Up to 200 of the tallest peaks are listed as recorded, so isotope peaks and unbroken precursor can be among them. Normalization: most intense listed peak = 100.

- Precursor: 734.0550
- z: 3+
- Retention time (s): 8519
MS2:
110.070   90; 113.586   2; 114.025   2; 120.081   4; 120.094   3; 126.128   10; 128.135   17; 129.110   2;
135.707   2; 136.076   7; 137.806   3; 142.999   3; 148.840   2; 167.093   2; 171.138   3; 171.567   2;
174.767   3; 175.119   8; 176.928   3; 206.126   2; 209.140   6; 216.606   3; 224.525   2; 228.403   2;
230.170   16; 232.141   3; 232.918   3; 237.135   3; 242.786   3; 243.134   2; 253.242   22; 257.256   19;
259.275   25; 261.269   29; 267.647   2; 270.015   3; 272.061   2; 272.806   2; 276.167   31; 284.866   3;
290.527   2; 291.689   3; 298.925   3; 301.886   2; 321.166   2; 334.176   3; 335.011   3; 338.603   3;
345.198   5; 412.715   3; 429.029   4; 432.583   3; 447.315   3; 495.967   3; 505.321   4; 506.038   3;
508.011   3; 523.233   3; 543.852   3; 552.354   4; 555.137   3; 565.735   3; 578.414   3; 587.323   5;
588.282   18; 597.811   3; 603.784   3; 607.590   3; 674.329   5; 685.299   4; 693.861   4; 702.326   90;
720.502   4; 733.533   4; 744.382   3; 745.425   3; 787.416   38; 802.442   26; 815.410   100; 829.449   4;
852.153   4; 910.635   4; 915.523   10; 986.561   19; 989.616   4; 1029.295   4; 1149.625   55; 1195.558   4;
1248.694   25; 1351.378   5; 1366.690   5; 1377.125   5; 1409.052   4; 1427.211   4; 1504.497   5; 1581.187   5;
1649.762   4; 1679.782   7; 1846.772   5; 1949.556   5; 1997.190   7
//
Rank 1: (tmt)-DQDNIHVYAIGIGLADTR
Certainty: 99%
Could also be: none
Theoretical neutral mass: 2199.1487 Da
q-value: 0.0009
From protein: Collagen, type VI, alpha (MGAL_10B022863, A0A8B6H779)
Residues the ladder does not order: Q2-D3, I12-D16
Fragment matches:
- imm. H, 110.070
- reporter, 126.128
- reporter, 128.135
- imm. Y, 136.076
- y1, 175.119
- int. HV-CO, 209.140
- intact tag, 230.170
- int. HV, 237.135
- y2, 276.167
- int. VYA, 334.176
- b1, 345.198
- b3, 588.282
- a4, 674.329
- b4-NH3, 685.299
- b4, 702.326
- y7, 745.425
- a5, 787.416
- y8, 802.442
- b5, 815.410
- y9, 915.523
- y10, 986.561
- y11, 1149.625
- y12, 1248.694

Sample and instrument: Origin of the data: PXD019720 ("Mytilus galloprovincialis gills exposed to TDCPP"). Organism(s): Mytilus galloprovincialis. Sample conditions: run type: fraction series; material: gills; mixed conditions: control, solvent control (acetone) and TDCPP 10 µg/L at 7 and 28 days; extract: high pH reversed-phase peptide fraction; fraction: fraction 4. The digesting enzyme was trypsin. Source instrument: LTQ Orbitrap Elite.